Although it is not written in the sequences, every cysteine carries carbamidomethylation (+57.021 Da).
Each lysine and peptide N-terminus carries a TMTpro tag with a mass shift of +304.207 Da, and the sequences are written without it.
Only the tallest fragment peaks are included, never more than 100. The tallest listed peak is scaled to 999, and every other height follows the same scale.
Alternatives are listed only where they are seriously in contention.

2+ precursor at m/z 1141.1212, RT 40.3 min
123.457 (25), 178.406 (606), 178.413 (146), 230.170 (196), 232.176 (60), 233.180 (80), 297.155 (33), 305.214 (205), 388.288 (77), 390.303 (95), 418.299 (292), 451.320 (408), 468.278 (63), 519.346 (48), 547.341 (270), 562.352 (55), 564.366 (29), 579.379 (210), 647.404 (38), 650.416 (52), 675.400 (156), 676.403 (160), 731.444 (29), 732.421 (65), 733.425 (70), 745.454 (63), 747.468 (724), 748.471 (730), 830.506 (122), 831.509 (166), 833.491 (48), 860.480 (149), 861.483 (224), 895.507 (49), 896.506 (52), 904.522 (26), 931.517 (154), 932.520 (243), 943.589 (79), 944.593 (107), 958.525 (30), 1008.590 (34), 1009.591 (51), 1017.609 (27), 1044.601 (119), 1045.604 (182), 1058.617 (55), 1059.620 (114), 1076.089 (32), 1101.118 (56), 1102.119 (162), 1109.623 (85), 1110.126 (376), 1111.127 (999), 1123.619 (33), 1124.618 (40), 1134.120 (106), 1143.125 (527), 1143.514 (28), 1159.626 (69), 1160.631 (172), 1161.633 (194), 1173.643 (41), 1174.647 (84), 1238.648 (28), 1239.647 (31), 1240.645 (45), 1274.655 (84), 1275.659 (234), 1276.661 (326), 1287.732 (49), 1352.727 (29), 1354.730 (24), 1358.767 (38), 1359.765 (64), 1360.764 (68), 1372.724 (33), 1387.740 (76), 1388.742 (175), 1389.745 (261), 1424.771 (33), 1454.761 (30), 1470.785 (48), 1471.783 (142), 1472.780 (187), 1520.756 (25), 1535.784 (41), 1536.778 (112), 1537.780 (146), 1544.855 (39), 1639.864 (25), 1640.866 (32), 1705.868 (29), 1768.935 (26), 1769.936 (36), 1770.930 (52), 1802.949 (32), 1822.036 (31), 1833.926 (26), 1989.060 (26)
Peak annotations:
297.155: internal PAQ
305.214: cleaved tag
390.303: a(1)+
418.299: b(1)+
451.320: y(1)+
519.346: a(2)+
547.341: b(2)+
562.352: y(2)-NH3+
579.379: y(2)+
647.404: a(3)+
650.416: y(3)+
675.400: b(3)+
732.421: b(4)+
747.468: y(4)+
830.506: y(5)-CH4SO+
860.480: b(5)+
931.517: b(6)+
943.589: y(6)-CH4SO+
1044.601: b(7)+
1058.617: y(7)-CH4SO+
1159.626: b(8)+
1173.643: y(8)-CH4SO+
1274.655: b(9)+
1387.740: b(10)+
1470.785: b(11)-CH4SO+
Putative peptide: LEQGQAIDDLM[Oxidation]PAQK
Conf.: 99%
Close rivals: -
Mods: oxidation on M11 | Formula: C86[13C]14H167N21[15N]4O32S | Calculated monoisotopic mass: 2280.2281 Da | Explained intensity: 29% | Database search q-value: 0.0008 | Protein: Creatine kinase B-type (CKB, P12277) | Residues: 367-381 | Measured neutral mass: 2280.228 Da | Order taken from the database: none

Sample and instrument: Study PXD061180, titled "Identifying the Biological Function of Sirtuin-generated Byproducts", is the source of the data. Organism of origin: Homo sapiens. Sample conditions: strain: HCT116; material: cell lysate; extract: soluble fraction after 48-58 °C heat gradient; multiplexed treatments: water control, O-acetyl-ADP-ribose, ADP-ribose, nicotinamide, NAD, AMP (1 mM each). Peptides were generated by digestion with trypsin. The instrument was Orbitrap Fusion Lumos, and the fragmentation method was HCD.